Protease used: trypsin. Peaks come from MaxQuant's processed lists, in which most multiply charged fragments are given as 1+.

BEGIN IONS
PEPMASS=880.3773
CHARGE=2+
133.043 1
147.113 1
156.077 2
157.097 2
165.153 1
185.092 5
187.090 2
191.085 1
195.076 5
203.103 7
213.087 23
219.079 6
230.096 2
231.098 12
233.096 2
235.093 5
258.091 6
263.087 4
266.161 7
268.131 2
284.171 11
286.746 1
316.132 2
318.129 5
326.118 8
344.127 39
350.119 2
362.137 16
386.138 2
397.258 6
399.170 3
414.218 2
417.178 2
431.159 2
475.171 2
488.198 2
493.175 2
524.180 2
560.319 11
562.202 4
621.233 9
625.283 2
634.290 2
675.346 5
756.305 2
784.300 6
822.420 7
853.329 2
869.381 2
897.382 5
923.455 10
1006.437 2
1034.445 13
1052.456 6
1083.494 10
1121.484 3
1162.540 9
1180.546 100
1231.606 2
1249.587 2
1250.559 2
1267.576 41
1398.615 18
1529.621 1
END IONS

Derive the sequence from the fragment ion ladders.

From precursor m/z 880.3773 and charge 2+, the neutral mass comes to 1758.740 Da.

y ladder as read from the C-terminus, with water plus a proton (19.018) as the base:
y1 147.113: +128.095 = K
y2 284.171: +137.058 = H
y3 397.258: +113.087 = L/I
y4 560.319: +163.061 = Y
y5 675.346: +115.027 = D
y6 822.420: +147.074 = F
y7 923.455: +101.035 = T
y8 1083.494: +160.039 = C(+57.02)
y9 1180.546: +97.052 = P
y10 1267.576: +87.030 = S
y11 1398.615: +131.039 = M
Going from the last y ion to the whole peptide (MH+): 361.13 = residues left unassigned

b ions read from the N-terminal end; the starting point is a proton (1.007):
b2 231.098: +230.091 = a gap that could be E + T, or M + V
b3 362.137: +131.039 = M
b4 493.175: +131.038 = M

From these steps alone: [230.091]MMSPC(+57.02)TFDYLHK. L stands for leucine or isoleucine, which have the same mass.

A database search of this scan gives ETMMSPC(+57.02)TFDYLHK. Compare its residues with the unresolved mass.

Gap 230.091 -> ET (230.090)
The peptide's calculated mass is 1758.742 Da.

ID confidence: 0.99
Fragment assignments: 133.04 C(cam) immonium, 147.11 y1, 157.10 internal SP-CO, 185.09 internal SP, 191.09 internal MS-CO, 203.10 a2, 213.09 b2-H2O, 219.08 internal MS, 230.10 internal PC(+57.02)-CO, 231.10 b2, 233.10 internal TM, 235.09 internal MM-CO, 258.09 internal PC(+57.02), 263.09 internal MM, 266.16 y2-H2O, 284.17 y2, 316.13 internal MSP, 344.13 b3-H2O, 350.12 internal MMS, 362.14 b3, 397.26 y3, 475.17 b4-H2O, 493.18 b4, 524.18 internal C(+57.02)TFD, 560.32 y4, 562.20 b5-H2O, 621.23 internal PC(+57.02)TFD, 625.28 y10-H2O²⁺, 634.29 y10²⁺, 675.35 y5, 784.30 internal PC(+57.02)TFDY, 822.42 y6, 923.46 y7, 1083.49 y8, 1162.54 y9-H2O, 1180.55 y9, 1250.56 y10-NH3, 1267.58 y10, 1398.62 y11